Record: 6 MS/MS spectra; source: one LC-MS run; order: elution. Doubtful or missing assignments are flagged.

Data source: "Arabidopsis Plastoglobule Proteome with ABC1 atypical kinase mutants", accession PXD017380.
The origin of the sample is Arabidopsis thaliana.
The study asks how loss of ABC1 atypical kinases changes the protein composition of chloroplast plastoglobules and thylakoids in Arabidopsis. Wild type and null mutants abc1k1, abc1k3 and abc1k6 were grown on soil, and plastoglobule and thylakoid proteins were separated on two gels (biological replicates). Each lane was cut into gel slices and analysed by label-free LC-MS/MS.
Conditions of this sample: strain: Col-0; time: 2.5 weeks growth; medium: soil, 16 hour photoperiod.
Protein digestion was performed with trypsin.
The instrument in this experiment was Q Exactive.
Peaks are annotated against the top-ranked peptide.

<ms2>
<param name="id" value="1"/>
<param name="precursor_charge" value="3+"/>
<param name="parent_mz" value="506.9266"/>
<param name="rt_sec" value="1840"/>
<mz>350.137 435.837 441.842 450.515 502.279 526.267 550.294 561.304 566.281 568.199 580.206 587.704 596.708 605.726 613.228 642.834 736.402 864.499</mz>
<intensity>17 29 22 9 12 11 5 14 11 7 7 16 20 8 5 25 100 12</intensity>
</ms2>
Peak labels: y_4 at 526.267, y_6 at 736.402, y_7 at 864.499, y_10++ at 561.304, y_11++ at 642.834, YDA internal at 350.137
First choice: SFYDAAKPIYTSR, strong
Error: +4.3 ppm; Termini: one end was not made by the enzyme; Stretches of unproven order: S1-F2, D4-A6, P8-I9, Y10-R13

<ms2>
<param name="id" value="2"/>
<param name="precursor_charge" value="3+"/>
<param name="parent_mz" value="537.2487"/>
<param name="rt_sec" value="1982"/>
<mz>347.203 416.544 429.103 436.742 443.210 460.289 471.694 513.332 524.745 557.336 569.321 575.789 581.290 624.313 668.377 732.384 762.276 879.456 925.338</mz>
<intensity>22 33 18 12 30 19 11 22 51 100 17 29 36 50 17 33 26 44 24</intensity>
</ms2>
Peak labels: y_3 at 347.203, y_4 at 460.289, y_5 at 557.336, b_4 at 429.103, b_7 at 762.276, b_8 at 925.338, y_6-NH3 at 668.377
First choice: AGEM[+15.9949]LYGYQPLATR, carrying an aluminium ion in place of three protons (+23.958 Da) at an undetermined site, weak

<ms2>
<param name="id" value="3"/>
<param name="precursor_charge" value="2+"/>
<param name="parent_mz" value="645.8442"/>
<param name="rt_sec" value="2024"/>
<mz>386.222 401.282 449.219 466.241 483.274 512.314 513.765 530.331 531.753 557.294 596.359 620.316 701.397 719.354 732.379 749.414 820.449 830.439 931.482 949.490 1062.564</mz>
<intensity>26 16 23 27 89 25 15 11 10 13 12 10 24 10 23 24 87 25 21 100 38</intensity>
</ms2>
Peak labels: y_4 at 386.222, y_5 at 483.274, y_6 at 596.359, y_7 at 749.414, y_8 at 820.449, y_9 at 949.490, y_10 at 1062.564, y_5-NH3 at 466.241, y_7-NH3 at 732.379, y_9-H2O at 931.482
First choice: DLLEAH[+15.9949]IPPGGR, strong
Error: +0.8 ppm; Stretches of unproven order: D1-L2, P9-R12

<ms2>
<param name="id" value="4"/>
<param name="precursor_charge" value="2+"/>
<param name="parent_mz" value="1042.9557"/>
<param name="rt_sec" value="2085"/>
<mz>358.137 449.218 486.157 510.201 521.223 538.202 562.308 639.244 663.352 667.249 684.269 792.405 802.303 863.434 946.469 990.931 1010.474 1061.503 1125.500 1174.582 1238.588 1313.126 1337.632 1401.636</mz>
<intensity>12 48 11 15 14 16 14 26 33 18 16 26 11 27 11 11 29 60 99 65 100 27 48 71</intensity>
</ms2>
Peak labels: y_3 at 449.218, y_4 at 562.308, y_5 at 663.352, y_6 at 792.405, y_7 at 863.434, y_8 at 1010.474, y_9 at 1125.500, y_10 at 1238.588, y_11 at 1401.636, b_6 at 684.269, y_8-CH4SO at 946.469, y_9-CH4SO at 1061.503, y_10-CH4SO at 1174.582, b_5-NH3 at 538.202, b_6-NH3 at 667.249, GGNE internal at 358.137
First choice: YYGGNEYIDM[+15.9949]AETLC[+71.0371]QK, moderate

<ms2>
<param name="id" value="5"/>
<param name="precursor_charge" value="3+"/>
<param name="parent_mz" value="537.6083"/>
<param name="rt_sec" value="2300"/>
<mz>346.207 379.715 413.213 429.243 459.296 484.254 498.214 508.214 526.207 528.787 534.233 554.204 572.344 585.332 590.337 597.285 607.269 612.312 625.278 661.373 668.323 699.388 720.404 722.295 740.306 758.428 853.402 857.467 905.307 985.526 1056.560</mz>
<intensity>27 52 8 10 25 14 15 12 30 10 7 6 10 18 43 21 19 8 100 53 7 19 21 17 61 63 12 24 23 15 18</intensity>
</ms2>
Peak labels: y_3 at 346.207, y_4 at 459.296, y_5 at 590.337, y_6 at 661.373, y_7 at 758.428, y_7++ at 379.715, b_5 at 526.207, b_6 at 625.278, b_7 at 740.306, b_8 at 853.402, b_6-H2O at 607.269, b_7-H2O at 722.295, a_5 at 498.214, a_6 at 597.285
First choice: VSSVEVDLPAMLAQK and an aluminium ion in place of three protons (+23.958 Da), position not fixed by the fragments, strong

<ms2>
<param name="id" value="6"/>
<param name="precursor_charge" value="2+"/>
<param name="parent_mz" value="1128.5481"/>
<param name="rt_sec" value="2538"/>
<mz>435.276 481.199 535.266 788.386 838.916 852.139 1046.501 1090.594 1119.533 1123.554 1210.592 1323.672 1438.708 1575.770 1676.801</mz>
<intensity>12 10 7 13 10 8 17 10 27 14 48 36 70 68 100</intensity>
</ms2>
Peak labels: no assignments
First choice: none found